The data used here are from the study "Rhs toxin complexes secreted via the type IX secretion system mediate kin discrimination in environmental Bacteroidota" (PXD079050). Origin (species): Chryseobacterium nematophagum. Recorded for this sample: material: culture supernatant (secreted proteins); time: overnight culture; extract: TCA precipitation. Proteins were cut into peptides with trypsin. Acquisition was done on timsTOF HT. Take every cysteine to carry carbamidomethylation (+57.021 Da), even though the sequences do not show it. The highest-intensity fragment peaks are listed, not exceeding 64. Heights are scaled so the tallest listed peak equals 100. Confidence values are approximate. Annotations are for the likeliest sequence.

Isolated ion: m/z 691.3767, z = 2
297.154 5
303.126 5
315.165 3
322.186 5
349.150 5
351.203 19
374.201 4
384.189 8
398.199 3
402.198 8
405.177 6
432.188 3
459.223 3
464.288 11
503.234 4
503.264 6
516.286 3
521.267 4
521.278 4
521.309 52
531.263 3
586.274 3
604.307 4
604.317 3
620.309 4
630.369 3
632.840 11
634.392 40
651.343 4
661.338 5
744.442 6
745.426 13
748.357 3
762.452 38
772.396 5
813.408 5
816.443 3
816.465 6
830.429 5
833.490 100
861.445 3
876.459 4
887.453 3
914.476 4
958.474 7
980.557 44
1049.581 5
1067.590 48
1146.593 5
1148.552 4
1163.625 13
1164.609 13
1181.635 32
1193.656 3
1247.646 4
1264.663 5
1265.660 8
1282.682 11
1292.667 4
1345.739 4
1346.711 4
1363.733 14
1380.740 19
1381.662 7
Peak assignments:
351.203	y3
464.288	y4
521.309	y5
634.392	y6
762.452	y7
833.490	y8
980.557	y9
1067.590	y10
1181.635	y11
1282.682	y12
315.165	b3
402.198	b4
620.309	b6
748.357	b7
861.445	b8
745.426	y7-NH3
816.465	y8-NH3
1049.581	y10-H2O
1163.625	y11-H2O
1164.609	y11-NH3
1264.663	y12-H2O
1265.660	y12-NH3
632.840	y12-H2O 2+
297.154	b3-H2O
384.189	b4-H2O
374.201	a4
349.150	int(NSF)
Best candidate: VTNSFAQIGIGFK
Chance of being right: 99%
Not ruled out: none in contention
Formula: C64H100N16O18
Monoisotopic mass: 1380.7402 Da
Precursor error: -0.9 ppm
Observed mass: 1380.739 Da